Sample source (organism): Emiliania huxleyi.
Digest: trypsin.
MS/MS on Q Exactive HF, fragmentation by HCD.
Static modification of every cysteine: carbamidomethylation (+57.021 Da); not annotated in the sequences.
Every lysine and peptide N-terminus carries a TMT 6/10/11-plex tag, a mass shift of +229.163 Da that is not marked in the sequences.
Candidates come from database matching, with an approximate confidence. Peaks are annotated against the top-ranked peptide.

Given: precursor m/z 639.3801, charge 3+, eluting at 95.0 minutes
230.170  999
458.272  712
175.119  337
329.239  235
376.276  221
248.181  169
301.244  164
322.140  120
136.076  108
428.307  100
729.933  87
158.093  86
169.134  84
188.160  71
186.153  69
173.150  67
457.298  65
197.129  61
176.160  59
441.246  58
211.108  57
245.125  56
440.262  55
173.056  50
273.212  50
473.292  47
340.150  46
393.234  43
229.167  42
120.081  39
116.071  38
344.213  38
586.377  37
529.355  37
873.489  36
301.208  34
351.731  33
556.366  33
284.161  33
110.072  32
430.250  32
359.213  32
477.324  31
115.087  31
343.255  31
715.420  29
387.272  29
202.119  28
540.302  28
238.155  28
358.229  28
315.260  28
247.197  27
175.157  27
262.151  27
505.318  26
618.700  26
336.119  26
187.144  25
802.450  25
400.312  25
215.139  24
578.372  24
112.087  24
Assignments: immonium R-NH3 = 112.087 | y1-NH3 = 158.093 | y1 = 175.119 | intact tag = 230.170 | y2-NH3 = 245.125 | y2 = 262.151 | internal PVS = 284.161 | a1 = 301.244 | b1 = 329.239 | a2 = 400.312 | b2 = 428.307 | y4-H2O = 440.262 | y4-NH3 = 441.246 | y4 = 458.272 | b3 = 529.355 | b4 = 586.377 | b5 = 715.420 | b10(2+) = 729.933 | b6 = 802.450 | b7 = 873.489
Possible peptides:
* VVTGESAIKDPVSR	confident, 99%
Mods: only the fixed ones; Calculated mass: 1915.1144 Da; Error: +2.1 ppm; Explained intensity: 59%; Backbone bonds with an ion: 10 of 13; Observed mass: 1915.118 Da